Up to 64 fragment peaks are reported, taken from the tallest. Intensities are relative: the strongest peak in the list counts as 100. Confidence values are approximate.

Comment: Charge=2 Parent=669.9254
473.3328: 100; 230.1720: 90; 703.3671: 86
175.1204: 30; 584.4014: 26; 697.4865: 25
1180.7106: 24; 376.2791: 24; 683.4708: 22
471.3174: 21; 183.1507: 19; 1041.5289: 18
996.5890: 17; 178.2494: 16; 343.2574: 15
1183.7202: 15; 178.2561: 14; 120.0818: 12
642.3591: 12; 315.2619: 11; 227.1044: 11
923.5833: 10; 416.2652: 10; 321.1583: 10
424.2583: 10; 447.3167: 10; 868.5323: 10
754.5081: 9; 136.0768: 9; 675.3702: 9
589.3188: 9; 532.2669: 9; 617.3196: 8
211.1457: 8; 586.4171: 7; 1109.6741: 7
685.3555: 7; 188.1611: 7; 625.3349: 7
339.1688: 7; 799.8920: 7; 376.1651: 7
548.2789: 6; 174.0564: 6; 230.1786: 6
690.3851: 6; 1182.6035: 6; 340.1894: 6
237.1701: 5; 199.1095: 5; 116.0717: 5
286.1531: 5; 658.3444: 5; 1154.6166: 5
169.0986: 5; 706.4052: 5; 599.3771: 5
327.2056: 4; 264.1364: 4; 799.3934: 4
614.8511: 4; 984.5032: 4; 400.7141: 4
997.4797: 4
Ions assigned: y1 = 175.1204 | tag ion = 230.1720 | y2-17 = 286.1531 | a1 = 315.2619 | int. LPE = 340.1894 | b1 = 343.2574 | y3 = 416.2652 | b2 = 471.3174 | b3 = 584.4014 | y5-17 = 625.3349 | y5 = 642.3591 | b4 = 697.4865 | y7 = 868.5323 | b6 = 923.5833 | y8 = 996.5890
Interpretation: [TMT6plex]-LQLLPELQR
P(correct): 99%
Other possibilities: n/a
Mods: a TMT 6/10/11-plex tag on the N-terminus; Elemental formula: C58[13C]4H108N15[15N]O16; Precursor error: +9.6 ppm; Neutral mass: 1337.836 Da

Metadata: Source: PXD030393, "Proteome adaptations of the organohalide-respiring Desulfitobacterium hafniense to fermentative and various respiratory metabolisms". Derived from Desulfitobacterium hafniense DCB-2. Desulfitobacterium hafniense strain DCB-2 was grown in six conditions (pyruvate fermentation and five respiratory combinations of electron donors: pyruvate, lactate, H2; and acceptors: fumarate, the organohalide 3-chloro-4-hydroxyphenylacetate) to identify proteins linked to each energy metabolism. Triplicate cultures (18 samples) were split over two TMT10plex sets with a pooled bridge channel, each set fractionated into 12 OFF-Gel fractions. The sample: strain: DCB-2; material: cells; extract: OFF-Gel peptide fraction; fraction: 07. The digesting enzyme was trypsin. Note that the data were acquired on Orbitrap Fusion Lumos with HCD fragmentation.